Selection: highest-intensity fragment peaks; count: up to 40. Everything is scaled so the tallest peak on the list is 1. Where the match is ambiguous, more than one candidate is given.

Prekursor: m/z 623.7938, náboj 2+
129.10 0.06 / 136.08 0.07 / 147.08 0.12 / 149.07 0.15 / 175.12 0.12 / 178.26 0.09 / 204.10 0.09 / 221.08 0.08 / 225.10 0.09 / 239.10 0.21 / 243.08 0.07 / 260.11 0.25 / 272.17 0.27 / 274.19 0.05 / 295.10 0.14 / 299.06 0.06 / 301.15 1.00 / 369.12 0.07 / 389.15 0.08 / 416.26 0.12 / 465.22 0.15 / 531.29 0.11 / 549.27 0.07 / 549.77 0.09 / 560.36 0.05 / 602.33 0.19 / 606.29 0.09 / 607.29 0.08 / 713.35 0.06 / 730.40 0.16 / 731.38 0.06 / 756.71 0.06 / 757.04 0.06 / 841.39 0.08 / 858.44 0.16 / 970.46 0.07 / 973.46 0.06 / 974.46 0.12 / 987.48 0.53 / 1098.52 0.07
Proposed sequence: MQEQQADLQR
Match confidence: secure, 99%
Calculated monoisotopic mass: 1245.5772 Da
Explained intensity: 39%
Source protein: Dynactin subunit 1 (Dctn1, O08788)
Location: 265-274
Protein's organism: Mus musculus
Neutral mass: 1245.573 Da
Peak assignments: 175.12 is y1; 243.08 is b2-NH3; 260.11 is b2; 389.15 is b3; 416.26 is y3; 531.29 is y4; 549.27 is y9-H2O 2+; 549.77 is y9-NH3 2+; 602.33 is y5; 713.35 is y6-NH3; 730.40 is y6; 858.44 is y7; 970.46 is y8-NH3; 987.48 is y8; 1098.52 is y9-NH3

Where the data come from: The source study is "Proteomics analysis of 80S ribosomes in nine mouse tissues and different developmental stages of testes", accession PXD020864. The biological source of the sample is Mus musculus. Experimental condition: material: brain; time: adult; extract: 80S ribosome (monosome) proteins. Cleaved with trypsin. For these measurements the instrument was Orbitrap Fusion Lumos and fragmentation was done by HCD.